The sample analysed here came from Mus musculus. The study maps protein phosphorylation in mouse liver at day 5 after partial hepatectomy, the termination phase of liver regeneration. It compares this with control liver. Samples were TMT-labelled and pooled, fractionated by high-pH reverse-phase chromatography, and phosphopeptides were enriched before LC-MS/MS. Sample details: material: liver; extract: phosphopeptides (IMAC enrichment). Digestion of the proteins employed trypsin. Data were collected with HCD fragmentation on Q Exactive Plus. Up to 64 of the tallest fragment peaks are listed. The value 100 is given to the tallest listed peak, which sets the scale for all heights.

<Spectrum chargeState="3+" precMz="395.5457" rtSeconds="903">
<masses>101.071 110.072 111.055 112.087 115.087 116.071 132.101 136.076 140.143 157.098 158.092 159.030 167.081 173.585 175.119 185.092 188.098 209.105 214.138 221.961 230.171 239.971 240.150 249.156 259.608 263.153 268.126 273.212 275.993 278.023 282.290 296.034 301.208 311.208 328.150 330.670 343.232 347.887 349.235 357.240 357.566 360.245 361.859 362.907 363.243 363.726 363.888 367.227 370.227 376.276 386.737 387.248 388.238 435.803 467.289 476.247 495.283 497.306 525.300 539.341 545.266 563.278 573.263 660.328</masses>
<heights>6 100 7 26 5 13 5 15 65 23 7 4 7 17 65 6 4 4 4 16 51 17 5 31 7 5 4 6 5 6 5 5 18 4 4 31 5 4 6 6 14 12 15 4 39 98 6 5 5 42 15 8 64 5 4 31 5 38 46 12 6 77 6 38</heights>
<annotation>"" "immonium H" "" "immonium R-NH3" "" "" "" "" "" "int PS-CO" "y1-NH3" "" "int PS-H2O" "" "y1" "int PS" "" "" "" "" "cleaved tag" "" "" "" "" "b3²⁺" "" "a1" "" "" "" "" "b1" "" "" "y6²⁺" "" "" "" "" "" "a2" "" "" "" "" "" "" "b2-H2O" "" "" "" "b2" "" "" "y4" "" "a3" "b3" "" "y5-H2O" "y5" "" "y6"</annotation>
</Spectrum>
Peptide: (tmt)-ASHPSTAER (99%)
Chemical formula: C46[13C]4H82N15[15N]O17
Mass error: +0.4 ppm
Bond coverage: 6 of 8
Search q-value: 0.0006
Protein match: Mannosyl-oligosaccharide glucosidase (Mogs, Q80UM7)
Residues: 585-593
Protein's organism: Mus musculus
Observed mass: 1183.615 Da